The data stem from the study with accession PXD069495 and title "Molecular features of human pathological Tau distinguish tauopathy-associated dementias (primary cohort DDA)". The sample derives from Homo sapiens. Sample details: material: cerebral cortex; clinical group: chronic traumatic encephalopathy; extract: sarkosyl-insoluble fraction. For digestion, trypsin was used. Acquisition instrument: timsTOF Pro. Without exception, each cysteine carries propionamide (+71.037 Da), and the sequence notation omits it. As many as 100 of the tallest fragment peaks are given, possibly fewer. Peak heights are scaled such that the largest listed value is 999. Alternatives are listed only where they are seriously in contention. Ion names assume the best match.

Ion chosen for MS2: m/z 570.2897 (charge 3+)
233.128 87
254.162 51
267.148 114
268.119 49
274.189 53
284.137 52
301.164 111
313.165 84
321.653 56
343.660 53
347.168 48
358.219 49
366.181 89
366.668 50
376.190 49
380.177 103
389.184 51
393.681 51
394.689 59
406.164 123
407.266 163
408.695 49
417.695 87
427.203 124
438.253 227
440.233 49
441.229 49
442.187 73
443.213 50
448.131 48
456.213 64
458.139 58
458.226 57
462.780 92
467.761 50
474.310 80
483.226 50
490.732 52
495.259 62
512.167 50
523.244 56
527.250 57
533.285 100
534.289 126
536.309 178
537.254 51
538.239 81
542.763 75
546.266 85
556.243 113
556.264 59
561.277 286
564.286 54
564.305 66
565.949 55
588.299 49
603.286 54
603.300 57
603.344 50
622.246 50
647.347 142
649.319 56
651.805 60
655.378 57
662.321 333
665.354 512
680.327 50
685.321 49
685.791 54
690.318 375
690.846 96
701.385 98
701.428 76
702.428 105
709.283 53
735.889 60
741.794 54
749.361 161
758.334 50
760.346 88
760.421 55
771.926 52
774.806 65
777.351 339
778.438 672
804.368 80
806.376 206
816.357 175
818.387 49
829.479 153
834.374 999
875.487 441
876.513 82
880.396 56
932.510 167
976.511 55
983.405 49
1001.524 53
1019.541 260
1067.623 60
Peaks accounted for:
- 254.162: internal RP
- 284.137: b3-NH3
- 301.164: b3
- 380.177: b7-H2O++
- 389.184: b7++
- 406.164: internal EEF
- 407.266: y3
- 417.695: b8++
- 438.253: y7++
- 533.285: a5
- 536.309: y4
- 546.266: internal RPYE
- 561.277: b5
- 564.286: parent-H2O+++
- 647.347: y5-H2O
- 651.805: b12++
- 665.354: y5
- 690.318: b6
- 749.361: a7
- 760.421: y6-H2O
- 777.351: b7
- 778.438: y6
- 806.376: a8
- 816.357: b8-H2O
- 834.374: b8
- 875.487: y7
- 932.510: y8
- 1001.524: y9-H2O
- 1019.541: y9
Proposed sequence: GSRPYESGPLEEFLK (confidence 99%)
Mods: none
Calculated monoisotopic mass: 1707.8468 Da
Intensity explained: 56%
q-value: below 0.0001
From protein: 85/88 kDa calcium-independent phospholipase A2 (PLA2G6, O60733)
Location: 551-565
Measured neutral mass: 1707.847 Da
Order taken from the database: G1-R3, P4-Y5, F13-K15